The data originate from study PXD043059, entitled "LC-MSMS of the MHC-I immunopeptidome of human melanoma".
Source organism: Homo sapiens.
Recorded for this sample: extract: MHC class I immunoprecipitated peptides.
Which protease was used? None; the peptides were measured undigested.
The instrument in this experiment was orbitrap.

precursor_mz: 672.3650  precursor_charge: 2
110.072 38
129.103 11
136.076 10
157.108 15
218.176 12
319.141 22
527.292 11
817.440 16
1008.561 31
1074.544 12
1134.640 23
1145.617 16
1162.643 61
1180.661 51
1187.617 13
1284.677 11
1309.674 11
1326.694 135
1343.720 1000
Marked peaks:
319.141 → y2
817.440 → y7
1074.544 → y10
1187.617 → y11
527.292 → b5
1162.643 → b11
1008.561 → b10-17
1145.617 → b11-17
1343.720 → precursor
110.072 → H immonium
136.076 → Y immonium
Interpretation: RIAGEASRLAHY 0.90
Modifications: none | Formula: C58H94N20O17 | Theoretical neutral mass: 1342.7106 Da | Precursor error: +3.6 ppm | Explained intensity: 82% | Bond coverage: 5 of 11 | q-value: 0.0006 | Observed mass: 1342.715 Da | Order not fixed by the main ion series: A3-E5, A6-A10